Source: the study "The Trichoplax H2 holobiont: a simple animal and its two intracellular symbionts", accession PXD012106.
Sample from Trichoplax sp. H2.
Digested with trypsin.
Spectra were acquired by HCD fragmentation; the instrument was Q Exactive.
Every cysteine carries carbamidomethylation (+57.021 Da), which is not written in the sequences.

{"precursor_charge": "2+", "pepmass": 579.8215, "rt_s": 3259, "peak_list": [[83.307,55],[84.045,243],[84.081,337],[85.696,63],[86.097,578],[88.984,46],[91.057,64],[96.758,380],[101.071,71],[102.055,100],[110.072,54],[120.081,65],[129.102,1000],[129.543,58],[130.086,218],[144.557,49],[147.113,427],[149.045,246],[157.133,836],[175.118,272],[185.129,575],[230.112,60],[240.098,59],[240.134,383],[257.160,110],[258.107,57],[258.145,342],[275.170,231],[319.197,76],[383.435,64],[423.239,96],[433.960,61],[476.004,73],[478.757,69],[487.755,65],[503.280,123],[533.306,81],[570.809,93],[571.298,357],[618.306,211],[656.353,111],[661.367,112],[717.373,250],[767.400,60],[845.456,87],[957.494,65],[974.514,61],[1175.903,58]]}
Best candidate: ALEKVDVEQK (0.99)
PTMs: none
Monoisotopic mass: 1157.6292 Da
Mass error: -0.7 ppm
Matched intensity: 75%
Bond coverage: 7 of 9
Measured neutral mass: 1157.628 Da
Residues the ladder does not order: A1-L2, V7-E8
Fragment annotation: imm(E-H2O) = 84.045, imm(K-NH3) = 84.081, imm(L/I) = 86.097, imm(Q) = 101.071, imm(E) = 102.055, y1-H2O = 129.102, y1-NH3 = 130.086, y1 = 147.113, a2 = 157.133, b2 = 185.129, int(EQ-CO) = 230.112, int(EQ-H2O) = 240.098, y2-H2O = 257.160, int(EQ) = 258.107, y2-NH3 = 258.145, y2 = 275.170, y7++ = 423.239, y8-H2O++ = 478.757, y8++ = 487.755, y4 = 503.280, precursor-H2O++ = 570.809, precursor-NH3++ = 571.298, y5 = 618.306, b6 = 656.353, y6 = 717.373, y7 = 845.456, y8-NH3 = 957.494, y8 = 974.514